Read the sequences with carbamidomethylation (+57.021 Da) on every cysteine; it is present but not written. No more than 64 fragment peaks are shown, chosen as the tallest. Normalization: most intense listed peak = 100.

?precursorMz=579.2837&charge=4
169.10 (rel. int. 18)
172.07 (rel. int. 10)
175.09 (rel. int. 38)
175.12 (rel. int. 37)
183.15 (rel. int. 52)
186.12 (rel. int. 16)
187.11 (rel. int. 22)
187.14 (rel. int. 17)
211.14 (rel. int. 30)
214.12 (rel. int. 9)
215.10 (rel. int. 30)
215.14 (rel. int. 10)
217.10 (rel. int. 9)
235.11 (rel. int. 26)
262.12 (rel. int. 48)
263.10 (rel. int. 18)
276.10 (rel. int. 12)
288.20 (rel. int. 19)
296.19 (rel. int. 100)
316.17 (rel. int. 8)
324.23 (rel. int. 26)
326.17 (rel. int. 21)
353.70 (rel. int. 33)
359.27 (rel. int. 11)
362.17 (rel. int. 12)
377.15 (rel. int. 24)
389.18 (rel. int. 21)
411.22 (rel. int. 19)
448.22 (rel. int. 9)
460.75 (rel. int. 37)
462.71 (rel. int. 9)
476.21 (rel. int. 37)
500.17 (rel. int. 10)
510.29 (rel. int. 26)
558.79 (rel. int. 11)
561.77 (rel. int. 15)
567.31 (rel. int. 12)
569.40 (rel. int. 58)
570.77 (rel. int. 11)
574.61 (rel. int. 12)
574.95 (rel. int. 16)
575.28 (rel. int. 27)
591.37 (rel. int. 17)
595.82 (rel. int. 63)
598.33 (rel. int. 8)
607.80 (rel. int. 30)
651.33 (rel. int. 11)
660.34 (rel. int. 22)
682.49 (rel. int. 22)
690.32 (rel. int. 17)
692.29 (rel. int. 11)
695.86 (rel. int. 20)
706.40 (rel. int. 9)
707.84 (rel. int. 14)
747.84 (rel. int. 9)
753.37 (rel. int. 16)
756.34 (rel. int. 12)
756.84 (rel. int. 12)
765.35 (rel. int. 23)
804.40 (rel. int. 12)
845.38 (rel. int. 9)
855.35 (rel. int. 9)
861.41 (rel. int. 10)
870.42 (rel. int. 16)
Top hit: VDFNVPLDAEGNVVDDFRIR and an aluminium ion in place of three protons (+23.958 Da), position not fixed by the fragments (0.90)
Taxon: Coprothermobacter proteolyticus
Peak assignments:
175.12	y1
288.20	y2
591.37	y4
296.19	y4^2
706.40	y5
353.70	y5^2
411.22	y6^2
460.75	y7^2
510.29	y8^2
567.31	y9^2
595.82	y10^2
660.34	y11^2
695.86	y12^2
765.35	y13^2
870.42	y15^2
215.10	b2
362.17	b3
476.21	b4
575.28	b5
804.40	y6-NH3
558.79	y9-NH3^2
651.33	y11-H2O^2
756.34	y13-H2O^2
756.84	y13-NH3^2
861.41	y15-H2O^2
187.11	a2
448.22	a4
172.07	internal-GN
183.15	internal-PL-CO
186.12	internal-NV-CO
211.14	internal-PL
214.12	internal-NV
235.11	internal-DF-CO
262.12	internal-FN
263.10	internal-DF
377.15	internal-DFN

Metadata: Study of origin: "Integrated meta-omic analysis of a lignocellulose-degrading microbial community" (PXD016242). enzyme=trypsin. Acquisition: HCD on Q Exactive.